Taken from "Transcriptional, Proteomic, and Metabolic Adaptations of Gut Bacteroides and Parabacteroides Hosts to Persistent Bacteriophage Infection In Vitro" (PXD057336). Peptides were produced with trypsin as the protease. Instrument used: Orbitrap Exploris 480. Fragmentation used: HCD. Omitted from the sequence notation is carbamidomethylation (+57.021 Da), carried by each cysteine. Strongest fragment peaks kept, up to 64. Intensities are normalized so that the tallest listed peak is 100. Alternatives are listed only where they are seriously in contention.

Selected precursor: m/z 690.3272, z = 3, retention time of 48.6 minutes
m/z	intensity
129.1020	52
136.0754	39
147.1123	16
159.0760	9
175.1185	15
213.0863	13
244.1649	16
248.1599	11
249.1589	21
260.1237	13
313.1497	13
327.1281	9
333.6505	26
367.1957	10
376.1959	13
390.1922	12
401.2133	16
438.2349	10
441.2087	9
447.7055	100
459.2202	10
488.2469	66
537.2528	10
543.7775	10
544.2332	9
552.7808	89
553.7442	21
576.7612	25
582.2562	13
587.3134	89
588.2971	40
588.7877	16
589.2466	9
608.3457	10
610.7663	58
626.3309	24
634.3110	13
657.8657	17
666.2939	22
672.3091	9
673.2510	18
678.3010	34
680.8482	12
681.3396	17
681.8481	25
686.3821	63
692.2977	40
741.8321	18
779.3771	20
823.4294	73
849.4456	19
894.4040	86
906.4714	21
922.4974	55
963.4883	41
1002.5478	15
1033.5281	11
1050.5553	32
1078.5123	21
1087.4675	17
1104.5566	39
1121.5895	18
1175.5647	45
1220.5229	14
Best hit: GADRHEIDPDGGYVVSPER
Estimated confidence: almost certain, 99%
Mods: none; Calculated mass: 2067.9610 Da; Error: -0.6 ppm; Share of listed intensity explained: 52%; Backbone bonds with an ion: 13 of 18; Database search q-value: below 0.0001; Neutral mass: 2067.960 Da; Order taken from the database: G1-H5, P17-E18
Annotation: Y immonium = 136.08 | y1+ = 175.12 | internal DP = 213.09 | b5-H2O++ = 260.12 | internal PDGG = 327.13 | b6++ = 333.65 | b7++ = 390.19 | y3+ = 401.21 | b8++ = 447.71 | y4+ = 488.25 | b5+ = 537.25 | b10++ = 553.74 | b11++ = 582.26 | y5+ = 587.31 | b12++ = 610.77 | b6+ = 666.29 | y6+ = 686.38 | b13++ = 692.30 | b14++ = 741.83 | b7+ = 779.38 | y7+ = 849.45 | b8+ = 894.40 | y8+ = 906.47 | y9+ = 963.49 | y10+ = 1078.51 | y11+ = 1175.56 | b12+ = 1220.52
Probable second peptide in the scan: TGTAQVSQGLAGYK [z=2] - y1+ = 147.11 | b2+ = 159.08 | y3+ = 367.20 | y4+ = 438.23 | b5+ = 459.22 | y8+ = 823.43 | y9+ = 922.50 | y10+ = 1050.56 | y11+ = 1121.59